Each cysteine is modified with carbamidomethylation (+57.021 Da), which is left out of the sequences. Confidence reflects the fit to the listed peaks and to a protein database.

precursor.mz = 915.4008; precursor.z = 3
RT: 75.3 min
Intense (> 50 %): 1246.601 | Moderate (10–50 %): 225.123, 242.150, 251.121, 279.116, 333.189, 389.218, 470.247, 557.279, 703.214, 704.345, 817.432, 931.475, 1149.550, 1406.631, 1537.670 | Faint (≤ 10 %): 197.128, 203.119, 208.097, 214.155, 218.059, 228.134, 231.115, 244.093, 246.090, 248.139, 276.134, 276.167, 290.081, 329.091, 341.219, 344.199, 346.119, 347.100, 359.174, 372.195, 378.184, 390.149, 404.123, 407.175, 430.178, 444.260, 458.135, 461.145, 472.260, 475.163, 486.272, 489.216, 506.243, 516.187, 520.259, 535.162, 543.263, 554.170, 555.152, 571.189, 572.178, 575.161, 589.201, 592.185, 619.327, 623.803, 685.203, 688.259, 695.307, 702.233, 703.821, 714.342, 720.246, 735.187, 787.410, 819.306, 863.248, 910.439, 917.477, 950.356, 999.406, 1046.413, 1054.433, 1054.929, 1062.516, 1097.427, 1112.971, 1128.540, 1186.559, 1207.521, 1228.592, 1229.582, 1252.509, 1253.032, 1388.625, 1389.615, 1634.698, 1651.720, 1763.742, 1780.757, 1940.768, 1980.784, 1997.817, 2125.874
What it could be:
1. LQFMVQGCENMCPSMNLFSHGTR, almost certain, 99%
Chemical formula: C114H178N34O35S5
Calculated monoisotopic mass: 2743.1797 Da
Precursor mass error: +0.3 ppm
Matched intensity: 83%
Cleavages seen: 19 of 22
Protein: Acrosomal vesicle protein 1 (ACRV1, A0AC11C2Z7)
Location: 241-263
Organism: Ovis aries
Observed mass: 2743.181 Da
Order not shown by the fragments: L1-Q2, G7-C8, T22-R23
What each peak is:
214.155  a(2)+
218.059  internal-GC
225.123  b(2)-NH3+
228.134  internal-VQ
231.115  internal-MV
242.150  b(2)+
244.093  internal-EN
246.090  internal-NM
248.139  internal-QF-CO
251.121  internal-FM-CO
276.134  internal-QF
276.167  y(2)+
279.116  internal-FM
290.081  internal-CE
329.091  internal-GCE-H2O
333.189  y(3)+
346.119  internal-QGC
347.100  internal-GCE
359.174  internal-MVQ
372.195  b(3)-NH3+
378.184  internal-FMV
389.218  b(3)+
404.123  internal-CEN
407.175  internal-QFM
430.178  internal-PSMN
461.145  internal-GCEN
470.247  y(4)+
475.163  internal-QGCE
506.243  internal-QFMV
520.259  b(4)+
535.162  internal-CENM
543.263  internal-PSMNL
557.279  y(5)+
619.327  b(5)+
623.803  y(11)++
695.307  y(12)-NH3++
703.821  y(12)++
704.345  y(6)+
817.432  y(7)+
931.475  y(8)+
999.406  y(17)++
1054.433  y(18)-H2O++
1054.929  y(18)-NH3++
1062.516  y(9)+
1112.971  y(19)++
1149.550  y(10)+
1207.521  b(10)+
1228.592  y(11)-H2O+
1229.582  y(11)-NH3+
1246.601  y(11)+
1388.625  y(12)-H2O+
1389.615  y(12)-NH3+
1406.631  y(12)+
1537.670  y(13)+
1634.698  y(14)-NH3+
1651.720  y(14)+
1763.742  y(15)-NH3+
1780.757  y(15)+
1980.784  y(17)-NH3+
1997.817  y(17)+
2125.874  y(18)+

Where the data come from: Species of origin: Ovis aries. Sample conditions: strain: hair sheep. Digestion: trypsin. Instrument = Q Exactive Plus.